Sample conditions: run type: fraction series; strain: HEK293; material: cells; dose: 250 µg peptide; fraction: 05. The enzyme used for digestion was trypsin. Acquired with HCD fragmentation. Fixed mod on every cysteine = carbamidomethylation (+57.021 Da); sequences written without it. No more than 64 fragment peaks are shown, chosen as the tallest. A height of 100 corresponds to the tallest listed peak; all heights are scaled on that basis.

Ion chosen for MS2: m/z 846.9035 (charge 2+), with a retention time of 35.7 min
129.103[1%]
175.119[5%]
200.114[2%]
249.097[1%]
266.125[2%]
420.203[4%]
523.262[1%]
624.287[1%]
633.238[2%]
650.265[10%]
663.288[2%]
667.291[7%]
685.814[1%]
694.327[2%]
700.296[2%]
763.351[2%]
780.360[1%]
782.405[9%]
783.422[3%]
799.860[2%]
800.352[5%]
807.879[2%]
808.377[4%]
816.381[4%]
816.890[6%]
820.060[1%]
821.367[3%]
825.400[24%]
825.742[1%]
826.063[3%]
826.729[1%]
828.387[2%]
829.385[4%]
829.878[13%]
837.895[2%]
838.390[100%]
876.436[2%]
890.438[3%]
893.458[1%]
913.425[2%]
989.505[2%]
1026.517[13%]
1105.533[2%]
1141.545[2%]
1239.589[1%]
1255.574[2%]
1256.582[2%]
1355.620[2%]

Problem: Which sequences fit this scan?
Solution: [+43.0058]-RTHNDIIHNENMR [confident]

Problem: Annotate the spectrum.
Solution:
ion	m/z
y1 +R	175.119
y3 +NM	420.203
y5 +NE	663.288
y6 +H	800.352
y7 +I	913.425
y8 +I	1026.517
y9 +D	1141.545
b1 +[+43.0058]-R	200.114
b5	667.291
b7 +II	893.458
b11(2+)	694.327
b5-NH3	650.265
b6-NH3	763.351
b7-NH3	876.436
b10-NH3	1256.582
b11-NH3(2+)	685.814
precursor-H2O(2+)	837.895
precursor-NH3(2+)	838.390

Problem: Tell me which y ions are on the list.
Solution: y1, y3, y5, y6, y7, y8 and y9.

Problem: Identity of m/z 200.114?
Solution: It is b1 at m/z 200.114: the first residue (R), charge 1+.